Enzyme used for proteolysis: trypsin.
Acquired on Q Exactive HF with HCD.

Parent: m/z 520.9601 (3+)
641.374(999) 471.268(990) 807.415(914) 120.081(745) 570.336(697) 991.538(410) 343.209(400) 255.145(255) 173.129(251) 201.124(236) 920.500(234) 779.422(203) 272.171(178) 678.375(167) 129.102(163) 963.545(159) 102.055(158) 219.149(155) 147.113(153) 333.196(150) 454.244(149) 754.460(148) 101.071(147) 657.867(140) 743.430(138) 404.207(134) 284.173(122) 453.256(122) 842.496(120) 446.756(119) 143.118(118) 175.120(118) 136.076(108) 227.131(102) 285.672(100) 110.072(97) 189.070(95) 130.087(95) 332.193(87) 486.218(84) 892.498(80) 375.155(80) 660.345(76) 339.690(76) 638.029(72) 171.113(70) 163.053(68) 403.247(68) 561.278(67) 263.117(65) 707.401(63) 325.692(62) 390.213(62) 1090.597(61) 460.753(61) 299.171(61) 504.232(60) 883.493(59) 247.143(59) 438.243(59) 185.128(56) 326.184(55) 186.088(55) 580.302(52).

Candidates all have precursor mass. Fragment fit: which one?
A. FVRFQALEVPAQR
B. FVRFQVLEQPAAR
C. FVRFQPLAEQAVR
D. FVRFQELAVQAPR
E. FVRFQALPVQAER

Best fit: D
Matches among the b and y ions: 13 for A, 8 for B, 8 for C, 21 for D and 8 for E.

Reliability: 0.99
Peak assignments: 641.374: y6, 471.268: y4, 807.415: b6, 120.081: Imm-F, 570.336: y5, 991.538: b8, 343.209: y3, 255.145: y2-17, 920.500: b7, 779.422: a6, 272.171: y2, 678.375: b5, 963.545: a8, 102.055: Imm-E, 219.149: a2, 454.244: y4-17, 754.460: y7, 101.071: Imm-Q, 657.867: y11^2, 404.207: b6^2, 453.256: y4-18, 143.118: internal-AV-28, 175.120: y1, 285.672: y5^2, 339.690: b5^2, 171.113: internal-AV, 403.247: b3, 561.278: internal-RFQE, 707.401: y12^2, 1090.597: b9, 460.753: b7^2, 299.171: internal-AVQ, 883.493: y8, 247.143: b2, 185.128: internal-LA, 326.184: y3-17